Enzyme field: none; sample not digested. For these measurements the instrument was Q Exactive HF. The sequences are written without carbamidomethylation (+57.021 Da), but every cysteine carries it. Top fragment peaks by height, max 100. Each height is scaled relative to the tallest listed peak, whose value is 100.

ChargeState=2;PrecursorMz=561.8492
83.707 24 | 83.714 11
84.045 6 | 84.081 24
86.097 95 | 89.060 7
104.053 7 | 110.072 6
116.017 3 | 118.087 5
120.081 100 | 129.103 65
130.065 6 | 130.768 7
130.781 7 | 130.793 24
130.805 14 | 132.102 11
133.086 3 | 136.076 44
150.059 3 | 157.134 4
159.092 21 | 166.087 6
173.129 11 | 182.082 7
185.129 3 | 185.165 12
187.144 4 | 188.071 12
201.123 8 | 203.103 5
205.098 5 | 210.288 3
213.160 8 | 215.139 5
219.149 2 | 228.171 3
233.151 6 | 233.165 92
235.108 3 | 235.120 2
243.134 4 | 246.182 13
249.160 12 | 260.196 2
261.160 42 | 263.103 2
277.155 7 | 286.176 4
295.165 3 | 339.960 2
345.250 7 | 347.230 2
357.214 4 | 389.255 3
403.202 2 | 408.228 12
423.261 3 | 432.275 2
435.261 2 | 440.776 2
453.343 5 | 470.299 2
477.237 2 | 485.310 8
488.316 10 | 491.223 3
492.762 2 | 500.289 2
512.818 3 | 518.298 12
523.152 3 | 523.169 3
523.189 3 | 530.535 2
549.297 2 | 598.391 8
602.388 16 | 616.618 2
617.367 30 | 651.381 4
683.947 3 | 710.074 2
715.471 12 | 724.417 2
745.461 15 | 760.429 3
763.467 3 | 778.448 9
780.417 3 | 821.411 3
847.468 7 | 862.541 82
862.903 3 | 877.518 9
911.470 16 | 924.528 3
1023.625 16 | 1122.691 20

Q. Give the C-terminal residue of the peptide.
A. That is valine (V).

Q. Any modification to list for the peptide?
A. None.

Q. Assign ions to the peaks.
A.
y1 +V 118.087
y2 +K 246.182
y3 +V 345.250
y5 +KE 602.388
y6 +L 715.471
y7 +F 862.541
y8++ +L 488.316
b2 +FL 261.160
b3 +F 408.228
b6 +LKE 778.448
b7 +V 877.518
y2-H2O 228.171
y7-NH3++ 423.261
a2 233.165
precursor 1122.691
KEV internal 357.214
FLK internal 389.255
LKEV internal 470.299
KEVK internal 485.310
FLKE internal 518.298
Imm-E-H2O 84.045
Imm-K-NH3 84.081
Imm-L/I 86.097
Imm-F 120.081

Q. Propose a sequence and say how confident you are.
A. FLFLKEVKV [near certain]